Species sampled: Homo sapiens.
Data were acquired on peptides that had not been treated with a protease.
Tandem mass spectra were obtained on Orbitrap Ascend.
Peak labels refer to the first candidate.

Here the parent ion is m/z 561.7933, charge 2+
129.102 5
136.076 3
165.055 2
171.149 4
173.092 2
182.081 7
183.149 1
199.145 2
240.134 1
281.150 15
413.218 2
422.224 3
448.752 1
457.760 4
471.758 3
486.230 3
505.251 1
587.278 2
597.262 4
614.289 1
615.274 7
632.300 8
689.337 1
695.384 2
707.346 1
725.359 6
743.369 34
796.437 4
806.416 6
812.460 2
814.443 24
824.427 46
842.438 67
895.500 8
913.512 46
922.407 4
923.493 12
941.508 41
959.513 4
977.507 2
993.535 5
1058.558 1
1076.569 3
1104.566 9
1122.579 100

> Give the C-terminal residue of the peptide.
Tyrosine, written Y.

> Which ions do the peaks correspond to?
1122.579 [p], 842.438 [b7], 913.512 [a8], 824.427 [b7-H2O], 941.508 [b8], 743.369 [b6], 814.443 [a7], 281.150 [y2], 923.493 [b8-H2O], 615.274 [b5], 182.081 [y1], 725.359 [b6-H2O], 993.535 [y8], 171.149 [internal-VV-CO], 597.262 [b5-H2O], 486.230 [b4], 136.076 [Y immonium], 173.092 [a2], 587.278 [a5], 199.145 [internal-VV]

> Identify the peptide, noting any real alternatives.
EAREEKVVY
Estimated confidence: near certain, 99%
Next best: -

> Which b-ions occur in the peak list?
b4, b5, b6, b7 and b8.

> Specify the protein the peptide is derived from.
Coiled-coil domain-containing protein 71L (CCDC71L, Q8N9Z2), residues 34 to 42.

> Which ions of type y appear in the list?
y1, y2 and y8.

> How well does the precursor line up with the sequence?
Calc. m/z 561.7931, error +0.3 ppm.